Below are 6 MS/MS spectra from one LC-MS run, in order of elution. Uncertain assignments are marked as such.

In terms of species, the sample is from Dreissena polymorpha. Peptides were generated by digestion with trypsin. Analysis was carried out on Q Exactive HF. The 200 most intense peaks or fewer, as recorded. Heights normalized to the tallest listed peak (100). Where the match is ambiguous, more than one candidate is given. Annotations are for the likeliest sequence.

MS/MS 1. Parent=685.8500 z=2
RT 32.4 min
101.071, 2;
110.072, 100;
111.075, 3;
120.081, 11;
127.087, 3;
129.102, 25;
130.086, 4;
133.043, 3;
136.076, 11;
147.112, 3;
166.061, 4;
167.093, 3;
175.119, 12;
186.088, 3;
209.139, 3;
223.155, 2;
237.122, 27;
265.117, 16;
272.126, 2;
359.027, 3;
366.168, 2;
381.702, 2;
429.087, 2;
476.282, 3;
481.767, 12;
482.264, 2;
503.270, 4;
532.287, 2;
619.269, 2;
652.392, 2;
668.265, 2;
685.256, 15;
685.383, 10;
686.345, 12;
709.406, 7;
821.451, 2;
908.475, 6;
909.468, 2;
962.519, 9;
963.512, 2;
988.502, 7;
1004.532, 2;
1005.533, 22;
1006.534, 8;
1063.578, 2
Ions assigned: 175.119 y1 +R; 476.282 y4 +SLT; 821.451 y7 +SSK[+43.0058]; 908.475 y8 +S; 1005.533 y9 +P; 503.270 y9^2+; 265.117 b2 +TY; 366.168 b3 +T; 988.502 y9-NH3; 619.269 b6-H2O; 237.122 a2; 272.126 int. PSS; 136.076 imm(Y); 1006.534 y9 13C
Plausible peptides:
1) TYTPSSSK[+43.0058]SLTR | fairly confident

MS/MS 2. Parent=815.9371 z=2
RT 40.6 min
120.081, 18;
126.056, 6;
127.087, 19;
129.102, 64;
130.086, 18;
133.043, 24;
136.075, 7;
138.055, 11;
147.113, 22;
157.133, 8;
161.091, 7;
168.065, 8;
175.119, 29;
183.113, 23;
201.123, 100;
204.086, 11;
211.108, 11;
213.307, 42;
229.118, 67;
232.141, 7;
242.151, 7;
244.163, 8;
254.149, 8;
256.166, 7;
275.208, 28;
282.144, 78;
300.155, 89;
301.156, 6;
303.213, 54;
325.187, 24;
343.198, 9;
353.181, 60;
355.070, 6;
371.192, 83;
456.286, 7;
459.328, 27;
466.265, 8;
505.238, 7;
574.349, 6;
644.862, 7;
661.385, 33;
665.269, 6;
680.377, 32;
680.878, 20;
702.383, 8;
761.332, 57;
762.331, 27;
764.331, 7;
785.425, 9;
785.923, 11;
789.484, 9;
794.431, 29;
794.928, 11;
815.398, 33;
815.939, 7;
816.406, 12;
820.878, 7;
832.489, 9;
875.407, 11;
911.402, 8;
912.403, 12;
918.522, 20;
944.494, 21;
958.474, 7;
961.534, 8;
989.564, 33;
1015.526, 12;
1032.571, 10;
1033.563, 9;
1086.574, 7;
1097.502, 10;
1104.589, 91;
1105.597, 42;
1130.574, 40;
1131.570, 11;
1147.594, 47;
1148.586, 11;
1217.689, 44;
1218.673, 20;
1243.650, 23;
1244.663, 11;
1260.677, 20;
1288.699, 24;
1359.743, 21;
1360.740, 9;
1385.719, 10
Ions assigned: 147.113 y1 +K; 275.208 y2 +K; 459.328 y4 +AL; 574.349 y5 +D; 661.385 y6 +S; 832.489 y7 +K[+43.0058]; 961.534 y8 +E; 1032.571 y9 +A; 1147.594 y10 +D; 1260.677 y11 +I; 229.118 b2 +EV; 300.155 b3 +A; 371.192 b4 +A; 129.102 y1-H2O; 130.086 y1-NH3; 1130.574 y10-NH3; 1243.650 y11-NH3; 1385.719 y13-NH3; 211.108 b2-H2O; 282.144 b3-H2O; 353.181 b4-H2O; 466.265 b5-H2O; 201.123 a2; 343.198 a4; 815.939 parent^2+; 242.151 int. VAA; 256.166 int. AAI; 301.156 b3 13C; 1131.570 y10-NH3 13C; 1244.663 y11-NH3 13C
Plausible peptides:
1) EVAAIDAEK[+43.0058]SDALKK | leaning

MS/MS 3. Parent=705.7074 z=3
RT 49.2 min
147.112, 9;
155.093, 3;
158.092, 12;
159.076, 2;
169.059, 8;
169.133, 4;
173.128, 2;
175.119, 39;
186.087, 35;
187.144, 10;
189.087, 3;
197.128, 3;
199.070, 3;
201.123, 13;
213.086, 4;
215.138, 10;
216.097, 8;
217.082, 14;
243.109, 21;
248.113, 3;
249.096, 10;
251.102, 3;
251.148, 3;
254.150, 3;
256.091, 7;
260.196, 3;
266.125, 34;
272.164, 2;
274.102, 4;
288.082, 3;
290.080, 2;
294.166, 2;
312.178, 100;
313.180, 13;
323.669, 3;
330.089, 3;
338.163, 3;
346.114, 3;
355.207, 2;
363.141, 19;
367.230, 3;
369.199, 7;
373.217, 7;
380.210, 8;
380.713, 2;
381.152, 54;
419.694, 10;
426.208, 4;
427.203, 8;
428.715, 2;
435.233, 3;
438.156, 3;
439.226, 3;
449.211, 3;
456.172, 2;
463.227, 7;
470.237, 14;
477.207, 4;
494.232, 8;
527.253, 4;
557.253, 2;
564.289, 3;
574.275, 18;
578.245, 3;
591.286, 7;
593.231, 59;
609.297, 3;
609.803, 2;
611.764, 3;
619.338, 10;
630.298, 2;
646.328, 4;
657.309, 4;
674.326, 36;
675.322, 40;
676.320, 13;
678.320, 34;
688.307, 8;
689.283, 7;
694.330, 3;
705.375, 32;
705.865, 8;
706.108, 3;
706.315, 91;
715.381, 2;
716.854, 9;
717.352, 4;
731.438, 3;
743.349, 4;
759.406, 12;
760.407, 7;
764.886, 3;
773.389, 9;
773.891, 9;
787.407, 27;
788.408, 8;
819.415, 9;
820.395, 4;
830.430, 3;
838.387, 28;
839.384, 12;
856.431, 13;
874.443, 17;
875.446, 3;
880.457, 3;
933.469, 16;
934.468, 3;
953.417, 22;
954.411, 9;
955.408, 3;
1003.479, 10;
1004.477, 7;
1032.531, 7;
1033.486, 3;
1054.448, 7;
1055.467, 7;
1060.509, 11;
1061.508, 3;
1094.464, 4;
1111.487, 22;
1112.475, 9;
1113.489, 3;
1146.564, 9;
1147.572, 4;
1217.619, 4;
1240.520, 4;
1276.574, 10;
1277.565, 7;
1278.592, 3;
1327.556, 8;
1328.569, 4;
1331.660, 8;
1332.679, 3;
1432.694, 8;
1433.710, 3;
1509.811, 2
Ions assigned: 175.119 y1 +R; 369.199 y2 +H[+57.0215]; 619.338 y4 +HI; 819.415 y6 +AE; 933.469 y7 +N; 1032.531 y8 +V; 1146.564 y9 +N; 1217.619 y10 +A; 609.297 y10^2+; 1331.660 y11 +N; 1432.694 y12 +T; 716.854 y12^2+; 773.389 y13^2+ +L; 880.457 y15^2+ +TI; 186.087 b2 +NA; 243.109 b3 +G; 764.886 y13-NH3^2+; 169.059 b2-NH3; 439.226 b5-H2O; 158.092 a2; 609.803 y10^2+ 13C; 717.352 y12^2+ 13C; 773.891 y13^2+ 13C; 934.468 y7 13C; 1147.572 y9 13C; 1433.710 y12 13C
Plausible peptides:
1) NAGLTILTNANVNAEHIH[+57.0215]R | tentative
2) NAGLTILTNANVNAEH[+57.0215]IHR | doubtful
Same sequence; the site is what is uncertain.

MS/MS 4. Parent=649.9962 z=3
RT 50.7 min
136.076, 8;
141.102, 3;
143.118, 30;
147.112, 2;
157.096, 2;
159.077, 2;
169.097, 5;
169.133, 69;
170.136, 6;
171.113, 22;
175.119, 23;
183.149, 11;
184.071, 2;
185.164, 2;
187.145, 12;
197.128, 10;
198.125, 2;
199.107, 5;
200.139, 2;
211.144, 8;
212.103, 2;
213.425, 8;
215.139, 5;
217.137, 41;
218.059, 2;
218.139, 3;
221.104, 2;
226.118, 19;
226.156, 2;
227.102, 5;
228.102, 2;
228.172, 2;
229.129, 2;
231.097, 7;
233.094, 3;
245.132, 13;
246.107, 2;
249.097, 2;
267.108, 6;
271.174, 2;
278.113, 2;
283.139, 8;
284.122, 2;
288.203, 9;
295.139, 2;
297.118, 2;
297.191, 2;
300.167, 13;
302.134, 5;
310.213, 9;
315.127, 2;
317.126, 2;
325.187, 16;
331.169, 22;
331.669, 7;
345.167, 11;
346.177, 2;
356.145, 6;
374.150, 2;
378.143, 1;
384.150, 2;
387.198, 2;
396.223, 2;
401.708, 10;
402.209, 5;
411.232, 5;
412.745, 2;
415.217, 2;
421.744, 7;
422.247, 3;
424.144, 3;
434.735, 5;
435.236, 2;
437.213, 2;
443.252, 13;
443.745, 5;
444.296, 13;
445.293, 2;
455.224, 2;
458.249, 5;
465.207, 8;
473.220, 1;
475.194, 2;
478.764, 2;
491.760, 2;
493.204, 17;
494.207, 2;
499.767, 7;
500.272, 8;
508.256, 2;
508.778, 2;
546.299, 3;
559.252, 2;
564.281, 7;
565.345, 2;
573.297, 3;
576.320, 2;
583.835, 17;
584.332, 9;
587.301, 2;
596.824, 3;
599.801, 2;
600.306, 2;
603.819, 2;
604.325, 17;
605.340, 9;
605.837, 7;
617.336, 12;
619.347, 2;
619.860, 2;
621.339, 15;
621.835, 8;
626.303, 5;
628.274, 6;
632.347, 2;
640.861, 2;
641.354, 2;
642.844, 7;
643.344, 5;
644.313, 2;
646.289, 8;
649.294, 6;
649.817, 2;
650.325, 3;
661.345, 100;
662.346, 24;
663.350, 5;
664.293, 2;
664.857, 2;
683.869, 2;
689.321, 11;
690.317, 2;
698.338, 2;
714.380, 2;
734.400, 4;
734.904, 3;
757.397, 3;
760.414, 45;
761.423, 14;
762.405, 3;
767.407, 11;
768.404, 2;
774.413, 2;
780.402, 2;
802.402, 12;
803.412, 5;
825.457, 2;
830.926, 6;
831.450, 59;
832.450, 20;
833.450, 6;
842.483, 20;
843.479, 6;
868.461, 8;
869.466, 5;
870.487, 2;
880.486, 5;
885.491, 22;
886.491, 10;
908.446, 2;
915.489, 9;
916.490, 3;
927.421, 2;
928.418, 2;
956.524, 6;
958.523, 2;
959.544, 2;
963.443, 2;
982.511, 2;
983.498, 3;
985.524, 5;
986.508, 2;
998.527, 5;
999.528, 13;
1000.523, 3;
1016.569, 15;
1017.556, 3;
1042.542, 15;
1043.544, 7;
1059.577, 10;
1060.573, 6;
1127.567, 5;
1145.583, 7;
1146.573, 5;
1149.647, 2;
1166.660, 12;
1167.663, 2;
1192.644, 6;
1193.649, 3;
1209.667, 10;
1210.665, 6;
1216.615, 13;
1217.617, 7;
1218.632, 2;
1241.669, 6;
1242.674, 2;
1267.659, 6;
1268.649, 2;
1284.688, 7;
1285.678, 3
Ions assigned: 175.119 y1 +R; 288.203 y2 +L; 444.296 y4 +GV; 604.325 y5 +C[+57.0215]; 661.345 y6 +G; 760.414 y7 +V; 831.450 y8 +A; 1059.577 y10 +GK[+43.0058]; 1284.688 y12 +PQ; 642.844 y12^2+; 245.132 b2 +LM; 346.177 b3 +T; 664.293 b7; 271.174 y2-NH3; 587.301 y5-NH3; 985.524 y9-NH3; 1042.542 y10-NH3; 1267.659 y12-NH3; 559.252 b6-H2O; 646.289 b7-H2O; 928.418 b10-H2O; 217.137 a2; 246.107 int. TGS; 283.139 int. PQG; 300.167 int. GK[+43.0058]A; 317.126 int. VGC[+57.0215]; 374.150 int. VGC[+57.0215]G; 218.139 a2 13C; 643.344 y12^2+ 13C; 662.346 y6 13C; 663.350 y6 13C2; 761.423 y7 13C; 832.450 y8 13C; 833.450 y8 13C2; 1043.544 y10-NH3 13C; 1060.573 y10 13C
Plausible peptides:
1) LMTGSSSPQGK[+43.0058]AVGC[+57.0215]GVLR | fairly confident

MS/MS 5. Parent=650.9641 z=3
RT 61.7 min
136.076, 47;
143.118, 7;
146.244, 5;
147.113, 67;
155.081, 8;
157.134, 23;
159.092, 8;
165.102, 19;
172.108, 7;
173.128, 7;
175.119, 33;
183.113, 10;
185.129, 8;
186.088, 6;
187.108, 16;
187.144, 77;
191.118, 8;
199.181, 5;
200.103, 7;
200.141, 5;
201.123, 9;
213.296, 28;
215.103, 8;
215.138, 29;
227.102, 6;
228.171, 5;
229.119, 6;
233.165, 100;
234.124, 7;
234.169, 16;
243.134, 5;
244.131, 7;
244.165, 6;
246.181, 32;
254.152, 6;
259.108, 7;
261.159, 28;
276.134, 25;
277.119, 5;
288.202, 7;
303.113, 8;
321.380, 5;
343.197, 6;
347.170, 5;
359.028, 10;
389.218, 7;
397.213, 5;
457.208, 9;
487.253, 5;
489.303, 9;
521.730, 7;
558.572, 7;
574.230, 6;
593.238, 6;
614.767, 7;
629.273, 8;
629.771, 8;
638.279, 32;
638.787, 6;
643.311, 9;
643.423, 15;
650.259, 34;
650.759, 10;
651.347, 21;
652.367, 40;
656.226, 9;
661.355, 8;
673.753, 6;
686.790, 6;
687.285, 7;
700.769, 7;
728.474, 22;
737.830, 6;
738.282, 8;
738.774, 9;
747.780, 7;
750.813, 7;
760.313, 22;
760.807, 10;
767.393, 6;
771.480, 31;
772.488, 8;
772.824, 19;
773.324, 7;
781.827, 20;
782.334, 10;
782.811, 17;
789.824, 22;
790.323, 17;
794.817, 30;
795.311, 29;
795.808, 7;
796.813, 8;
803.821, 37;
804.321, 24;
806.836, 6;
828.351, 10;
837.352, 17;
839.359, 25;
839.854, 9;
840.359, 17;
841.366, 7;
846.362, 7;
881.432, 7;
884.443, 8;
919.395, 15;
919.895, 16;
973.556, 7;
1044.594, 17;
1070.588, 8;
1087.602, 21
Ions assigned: 147.113 y1 +K; 246.181 y2 +V; 173.128 y3^2+ +V; 489.303 y5 +GS; 767.393 y7 +DY; 881.432 y8 +N; 638.279 y12^2+; 781.827 y15^2+ +ATD; 919.395 y17^2+ +FQ; 261.159 b2 +IF; 389.218 b3 +Q; 228.171 y2-H2O; 629.273 y12-H2O^2+; 686.790 y13-H2O^2+; 687.285 y13-NH3^2+; 772.824 y15-H2O^2+; 837.352 y16-NH3^2+; 233.165 a2; 244.131 int. GSV; 343.197 int. GSVV; 347.170 int. FQA; 136.076 imm(Y); 234.169 a2 13C; 629.771 y12-H2O^2+ 13C; 773.324 y15-H2O^2+ 13C; 782.334 y15^2+ 13C; 919.895 y17^2+ 13C
Plausible peptides:
1) IFQATDGGIENDYGSVVK, carrying a calcium ion in place of two protons (+37.947 Da) at an undetermined site | fairly confident

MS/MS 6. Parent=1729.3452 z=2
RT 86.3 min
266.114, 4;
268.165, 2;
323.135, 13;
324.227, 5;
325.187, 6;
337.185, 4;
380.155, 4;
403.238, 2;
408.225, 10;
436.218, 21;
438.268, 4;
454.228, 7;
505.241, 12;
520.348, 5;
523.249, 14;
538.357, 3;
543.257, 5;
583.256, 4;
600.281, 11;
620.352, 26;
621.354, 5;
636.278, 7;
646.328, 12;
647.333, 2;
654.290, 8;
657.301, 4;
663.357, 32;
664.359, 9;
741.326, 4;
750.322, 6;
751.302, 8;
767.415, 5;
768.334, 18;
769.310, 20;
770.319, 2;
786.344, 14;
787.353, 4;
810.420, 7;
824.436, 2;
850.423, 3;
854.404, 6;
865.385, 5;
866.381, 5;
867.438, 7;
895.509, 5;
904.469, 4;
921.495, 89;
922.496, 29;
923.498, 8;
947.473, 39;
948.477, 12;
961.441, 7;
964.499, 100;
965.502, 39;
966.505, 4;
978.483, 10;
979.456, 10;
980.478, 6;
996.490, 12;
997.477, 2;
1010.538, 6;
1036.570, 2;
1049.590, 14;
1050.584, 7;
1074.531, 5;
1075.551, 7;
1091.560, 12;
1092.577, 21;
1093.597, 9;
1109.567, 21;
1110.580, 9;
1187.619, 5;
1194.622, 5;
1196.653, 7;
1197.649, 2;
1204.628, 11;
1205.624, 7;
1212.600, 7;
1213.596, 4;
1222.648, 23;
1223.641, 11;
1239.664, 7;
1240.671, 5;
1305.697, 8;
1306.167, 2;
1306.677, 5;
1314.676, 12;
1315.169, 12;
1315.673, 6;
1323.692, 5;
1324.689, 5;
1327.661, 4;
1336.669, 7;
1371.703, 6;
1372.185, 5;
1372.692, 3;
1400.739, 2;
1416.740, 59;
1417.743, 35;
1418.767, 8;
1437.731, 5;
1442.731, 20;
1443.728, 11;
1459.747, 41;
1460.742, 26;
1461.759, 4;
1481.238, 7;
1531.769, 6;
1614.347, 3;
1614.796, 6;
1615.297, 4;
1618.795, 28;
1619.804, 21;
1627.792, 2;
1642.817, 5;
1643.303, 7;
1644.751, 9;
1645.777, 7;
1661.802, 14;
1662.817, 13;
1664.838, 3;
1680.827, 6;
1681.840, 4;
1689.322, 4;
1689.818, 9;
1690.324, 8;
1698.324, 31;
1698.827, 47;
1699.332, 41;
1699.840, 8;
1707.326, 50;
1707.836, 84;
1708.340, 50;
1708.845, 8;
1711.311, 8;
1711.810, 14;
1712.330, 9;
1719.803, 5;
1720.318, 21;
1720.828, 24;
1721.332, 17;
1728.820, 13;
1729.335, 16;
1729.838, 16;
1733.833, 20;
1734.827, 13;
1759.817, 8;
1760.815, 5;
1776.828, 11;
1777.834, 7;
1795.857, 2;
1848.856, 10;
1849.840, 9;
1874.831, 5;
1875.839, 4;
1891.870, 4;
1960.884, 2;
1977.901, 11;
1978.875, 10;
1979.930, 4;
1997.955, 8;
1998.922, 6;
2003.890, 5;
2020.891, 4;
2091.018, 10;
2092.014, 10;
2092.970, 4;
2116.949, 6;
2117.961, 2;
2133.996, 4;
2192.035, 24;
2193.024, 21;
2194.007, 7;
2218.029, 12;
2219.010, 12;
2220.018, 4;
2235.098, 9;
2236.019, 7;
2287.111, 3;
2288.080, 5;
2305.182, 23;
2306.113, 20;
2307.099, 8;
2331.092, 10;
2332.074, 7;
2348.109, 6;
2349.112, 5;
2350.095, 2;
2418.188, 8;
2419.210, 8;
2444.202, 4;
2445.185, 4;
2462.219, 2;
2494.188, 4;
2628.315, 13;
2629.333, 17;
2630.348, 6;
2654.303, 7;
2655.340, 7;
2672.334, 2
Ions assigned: 620.352 y5; 767.415 y6 +F; 824.436 y7 +G; 921.495 y8 +P; 1049.590 y9 +K; 1196.653 y10 +F; 1416.740 y12 +GY; 1531.769 y13 +D; 1618.795 y14 +S; 1733.833 y15 +D; 1848.856 y16 +D; 2236.019 y19 +TLE[+43.9898]; 2672.334 y23; 1336.669 y23^2+; 454.228 b5; 786.344 b8 +SMN; 996.490 b10 +PL; 1109.567 b11 +L; 1222.648 b12 +L; 1323.692 b13 +T; 904.469 y8-NH3; 2003.890 y17-H2O; 2116.949 y18-H2O; 2331.092 y20-H2O; 2654.303 y23-H2O; 1327.661 y23-H2O^2+; 1627.792 y29-NH3^2+; 266.114 b3-H2O; 323.135 b4-H2O; 436.218 b5-H2O; 523.249 b6-H2O; 654.290 b7-H2O; 768.334 b8-H2O; 865.385 b9-H2O; 979.456 b10-NH3; 1091.560 b11-H2O; 1204.628 b12-H2O; 1305.697 b13-H2O; 1306.677 b13-NH3; 1418.767 b14-H2O; 1720.318 parent-H2O^2+; 1729.335 parent^2+; 268.165 int. PGL; 324.227 int. PLL; 325.187 int. NPL; 438.268 int. NPLL; 538.357 int. PLLLT; 600.281 int. PGLSMN; 621.354 y5 13C; 787.353 b8 13C; 866.381 b9-H2O 13C; 922.496 y8 13C; 923.498 y8 13C2; 1050.584 y9 13C; 1110.580 b11 13C; 1197.649 y10 13C; 1205.624 b12-H2O 13C; 1223.641 b12 13C; 1324.689 b13 13C; 1417.743 y12 13C; 1619.804 y14 13C; 1720.828 parent-H2O^2+ 13C; 1721.332 parent-H2O^2+ 13C2; 1729.838 parent^2+ 13C; 1734.827 y15 13C; 2117.961 y18-H2O 13C
Plausible peptides:
1) EGPGLSMNPLLLTLE[+43.9898]DDSDGYFKPGFPYKGR | fairly confident